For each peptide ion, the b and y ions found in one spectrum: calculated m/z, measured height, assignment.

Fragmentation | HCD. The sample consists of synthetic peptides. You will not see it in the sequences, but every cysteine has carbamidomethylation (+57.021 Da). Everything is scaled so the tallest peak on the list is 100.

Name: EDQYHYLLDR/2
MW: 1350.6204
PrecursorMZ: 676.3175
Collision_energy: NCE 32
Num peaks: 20
175.119 52 y1
245.077 6 b2
290.146 11 y2
373.135 25 b3
403.230 21 y3
408.722 38 y6²⁺
490.253 10 y7²⁺
516.314 43 y4
536.199 6 b4
554.283 10 y8²⁺
611.796 16 y9²⁺
673.258 13 b5
679.377 100 y5
816.436 84 y6
836.321 8 b6
949.405 7 b7
979.500 39 y7
1062.489 2 b8
1107.558 7 y8
1177.516 7 b9

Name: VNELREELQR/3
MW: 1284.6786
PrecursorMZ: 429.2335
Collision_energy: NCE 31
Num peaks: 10
175.119 13 y1
214.119 3 b2
303.178 4 y2
343.161 1 b3
415.728 6 y6²⁺
472.270 32 y7²⁺
536.791 29 y8²⁺
545.304 5 y4
593.812 100 y9²⁺
674.347 7 y5

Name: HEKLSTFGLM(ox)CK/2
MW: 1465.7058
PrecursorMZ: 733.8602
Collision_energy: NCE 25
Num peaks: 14
147.113 16 y1
267.109 100 b2
307.143 15 y2
395.204 18 b3
508.288 19 b4
600.809 12 y10²⁺
624.284 19 y5
665.331 42 y11²⁺
771.353 22 y6
843.436 19 b7
872.400 12 y7
959.432 30 y8
1072.517 30 y9
1200.612 41 y10

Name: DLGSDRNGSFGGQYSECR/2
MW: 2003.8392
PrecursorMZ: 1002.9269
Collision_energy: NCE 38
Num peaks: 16
175.119 100 y1
229.118 13 b2
286.140 12 b3
335.150 74 y2
551.224 24 y4
644.300 13 b6
714.288 21 y5
759.331 63 y13²⁺
899.368 10 y7
945.413 84 y17²⁺
956.389 30 y8
1049.465 10 b10
1103.458 20 y9
1163.508 13 b12
1247.511 19 y11
1361.554 12 y12

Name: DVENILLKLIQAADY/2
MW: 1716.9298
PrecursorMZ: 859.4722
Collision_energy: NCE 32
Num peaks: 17
182.081 57 y1
215.103 38 b2
297.108 100 y2
344.145 16 b3
368.145 17 y3
458.188 59 b4
567.241 16 y5
571.272 67 b5
684.356 35 b6
797.440 26 b7
921.504 34 y8
925.535 23 b8
1034.588 31 y9
1038.619 62 b9
1147.672 31 y10
1151.703 28 b10
1279.762 22 b11

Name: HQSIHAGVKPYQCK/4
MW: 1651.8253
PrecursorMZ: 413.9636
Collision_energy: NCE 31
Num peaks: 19
147.113 38 y1
266.125 38 b2
302.154 75 b5²⁺
307.143 39 y2
337.672 26 b6²⁺
348.163 37 y5²⁺
352.530 12 b10³⁺
353.157 37 b3
366.183 61 b7²⁺
396.538 27 y10³⁺
415.717 30 b8²⁺
435.202 16 y3
466.241 54 b4
525.774 73 y9²⁺
594.303 19 y10²⁺
598.265 31 y4
603.300 15 b5
695.318 100 y5
830.427 12 b8

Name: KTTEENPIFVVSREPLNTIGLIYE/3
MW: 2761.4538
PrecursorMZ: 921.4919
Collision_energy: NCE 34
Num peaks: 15
148.060 58 y1
311.124 100 y2
400.693 10 b7²⁺
589.283 12 b5
703.326 32 b6
751.404 10 b13²⁺
800.378 11 b7
815.925 27 b14²⁺
920.994 84 b16²⁺
978.015 35 b17²⁺
1028.539 40 b18²⁺
1060.531 12 b9
1113.592 52 b20²⁺
1159.599 12 b10
1170.134 18 b21²⁺

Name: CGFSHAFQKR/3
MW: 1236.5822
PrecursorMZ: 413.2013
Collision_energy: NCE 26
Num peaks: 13
175.119 33 y1
218.059 14 b2
295.113 25 b5²⁺
303.214 10 y2
325.193 20 y5²⁺
330.632 11 b6²⁺
393.722 23 y6²⁺
431.272 17 y3
437.238 43 y7²⁺
510.772 64 y8²⁺
539.283 100 y9²⁺
578.341 26 y4
649.378 31 y5

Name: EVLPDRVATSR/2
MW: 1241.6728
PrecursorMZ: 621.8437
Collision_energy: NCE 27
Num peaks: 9
175.119 43 y1
229.118 44 b2
262.151 10 y2
345.206 99 y6²⁺
451.246 33 y8²⁺
507.788 13 y9²⁺
533.304 14 y5
557.322 100 y10²⁺
1068.568 26 b10

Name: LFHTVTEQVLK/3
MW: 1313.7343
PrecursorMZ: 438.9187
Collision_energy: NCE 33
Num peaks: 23
147.113 100 y1
244.166 5 y4²⁺
250.137 6 b4²⁺
260.197 74 y2
261.160 14 b2
299.671 4 b5²⁺
350.195 6 b6²⁺
359.211 6 y6²⁺
359.265 44 y3
398.219 51 b3
478.745 4 b8²⁺
487.324 40 y4
499.266 39 b4
527.798 23 y9²⁺
598.335 36 b5
601.332 15 y10²⁺
616.366 53 y5
717.414 57 y6
816.483 14 y7
828.425 6 b7
917.530 33 y8
956.484 8 b8
1055.552 4 b9

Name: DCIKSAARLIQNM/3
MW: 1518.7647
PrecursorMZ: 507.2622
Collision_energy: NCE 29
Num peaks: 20
150.058 57 y1
259.126 1 b4²⁺
264.101 33 y2
276.065 44 b2
338.160 1 b6²⁺
389.149 13 b3
392.160 3 y3
451.729 16 b8²⁺
508.271 28 b9²⁺
517.244 2 b4
564.813 100 b10²⁺
566.319 1 y10²⁺
604.276 3 b5
622.861 1 y11²⁺
628.843 94 b11²⁺
675.313 2 b6
685.864 84 b12²⁺
902.451 2 b8
1015.535 1 b9
1128.619 2 b10